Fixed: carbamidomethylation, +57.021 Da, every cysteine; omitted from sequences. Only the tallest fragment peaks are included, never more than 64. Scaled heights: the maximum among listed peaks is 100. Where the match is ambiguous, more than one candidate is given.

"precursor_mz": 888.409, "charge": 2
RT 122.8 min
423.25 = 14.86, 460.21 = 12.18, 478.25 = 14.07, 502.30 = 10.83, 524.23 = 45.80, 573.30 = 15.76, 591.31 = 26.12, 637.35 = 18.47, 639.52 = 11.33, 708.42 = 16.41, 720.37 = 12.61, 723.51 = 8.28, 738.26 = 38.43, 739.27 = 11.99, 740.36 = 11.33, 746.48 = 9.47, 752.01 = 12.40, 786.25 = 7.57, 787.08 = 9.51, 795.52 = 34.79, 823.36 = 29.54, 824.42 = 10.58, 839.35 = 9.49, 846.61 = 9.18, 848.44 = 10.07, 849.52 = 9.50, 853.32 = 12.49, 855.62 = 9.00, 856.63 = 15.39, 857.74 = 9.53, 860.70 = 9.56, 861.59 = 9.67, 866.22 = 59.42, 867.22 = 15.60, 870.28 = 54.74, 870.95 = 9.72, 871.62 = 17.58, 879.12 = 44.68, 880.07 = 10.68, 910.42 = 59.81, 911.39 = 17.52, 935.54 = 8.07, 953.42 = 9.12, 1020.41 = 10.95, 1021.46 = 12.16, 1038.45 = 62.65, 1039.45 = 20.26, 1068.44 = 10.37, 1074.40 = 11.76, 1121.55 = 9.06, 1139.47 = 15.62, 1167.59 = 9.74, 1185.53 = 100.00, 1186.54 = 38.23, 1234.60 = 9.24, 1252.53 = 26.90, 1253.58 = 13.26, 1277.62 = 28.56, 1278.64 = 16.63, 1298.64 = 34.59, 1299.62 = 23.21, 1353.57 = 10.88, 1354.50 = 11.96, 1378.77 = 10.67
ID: DASGFLFQSDALTM(ox)EK
Reliability: firm, 99%
Monoisotopic mass: 1774.8084 Da; Explained intensity: 68%; Bonds covered: 12 of 15; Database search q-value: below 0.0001; Observed mass: 1774.803 Da; Order taken from the database: D1-A2, M14-K16
Identified fragments: y3 (423.25), b5-H2O (460.21), b5 (478.25), y4 (524.23), b6-H2O (573.30), b6 (591.31), y5 (637.35), y6 (708.42), b7-H2O (720.37), y12^2 (723.51), b7 (738.26), b7 iso1 (739.27), y13^2 (752.01), y14-H2O^2 (786.25), y14^2 (795.52), y7 (823.36), y7 iso1 (824.42), b8-H2O (848.44), parent-H2O^2 (879.12), y8 (910.42), y8 iso1 (911.39), b9 (953.42), y9-H2O (1020.41), y9-NH3 (1021.46), y9 (1038.45), y9 iso1 (1039.45), b10 (1068.44), b11-H2O (1121.55), b11 (1139.47), y10 (1185.53), y10 iso1 (1186.54), b12-H2O (1234.60), b12 (1252.53), b12 iso1 (1253.58), y11 (1298.64), y11 iso1 (1299.62), b13 (1353.57)

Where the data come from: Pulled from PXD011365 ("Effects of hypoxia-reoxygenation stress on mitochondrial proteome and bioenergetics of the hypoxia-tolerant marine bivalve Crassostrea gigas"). This sample is of Magallana gigas origin. Conditions of this sample: material: gill mitochondria; extract: phosphoprotein-enriched mitochondrial proteins. The peptides result from digestion with trypsin. Peptide fragmentation: CID. Fragment m/z values are accurate only to about 0.5.